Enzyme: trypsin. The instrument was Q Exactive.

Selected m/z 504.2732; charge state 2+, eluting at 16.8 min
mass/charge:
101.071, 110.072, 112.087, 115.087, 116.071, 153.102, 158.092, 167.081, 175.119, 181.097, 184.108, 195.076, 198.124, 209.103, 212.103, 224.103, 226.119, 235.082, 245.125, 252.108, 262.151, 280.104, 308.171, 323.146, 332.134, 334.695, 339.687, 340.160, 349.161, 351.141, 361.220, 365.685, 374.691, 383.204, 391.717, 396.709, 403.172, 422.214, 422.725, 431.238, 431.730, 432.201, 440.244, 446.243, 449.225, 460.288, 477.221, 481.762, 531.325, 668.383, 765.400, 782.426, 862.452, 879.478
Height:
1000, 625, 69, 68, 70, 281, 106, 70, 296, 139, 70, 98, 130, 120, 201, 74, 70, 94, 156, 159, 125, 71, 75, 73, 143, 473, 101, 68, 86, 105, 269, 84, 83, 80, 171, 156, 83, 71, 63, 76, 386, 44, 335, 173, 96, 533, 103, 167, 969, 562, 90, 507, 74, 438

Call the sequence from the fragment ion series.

Precursor m/z 504.2732 at 2+ works out to 1006.532 Da neutral mass.

y ions read from the C-terminal end; the starting point is water plus a proton (19.018):
y1 175.119: +156.101 = R
y2 262.151: +87.032 = S
y3 361.220: +99.069 = V
y4 460.288: +99.068 = V
y5 531.325: +71.037 = A
y6 668.383: +137.058 = H
y7 782.426: +114.043 = N
y8 879.478: +97.052 = P
Beyond the last y ion, up to the whole peptide (MH+): 128.06 = A with the terminal +57.02

b ions, from the N-terminus, starting at a proton (1.007):
b2 226.119: +225.112 = possibly P + Q (order not shown)
b3 340.160: +114.041 = N
b4 477.221: +137.061 = H

Spectrum assigned to (cam)-APNHAVVSR (calc. 1006.531 Da).

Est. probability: 90%
Ion assignments: {"101.071": "a1", "110.072": "imm(H)", "112.087": "imm(R-NH3)", "158.092": "y1-NH3", "175.119": "y1", "184.108": "int PN-CO", "198.124": "a2", "209.103": "int HA", "212.103": "int PN", "226.119": "b2", "245.125": "y2-NH3", "252.108": "int NH", "262.151": "y2", "308.171": "int HAV", "323.146": "int NHA", "334.695": "y6²⁺", "340.160": "b3", "349.161": "int PNH", "361.220": "y3", "383.204": "y7-NH3²⁺", "391.717": "y7²⁺", "422.214": "int NHAV", "431.238": "y8-H2O²⁺", "431.730": "y8-NH3²⁺", "440.244": "y8²⁺", "449.225": "a4", "460.288": "y4", "477.221": "b4", "531.325": "y5", "668.383": "y6", "765.400": "y7-NH3", "782.426": "y7", "862.452": "y8-NH3", "879.478": "y8"}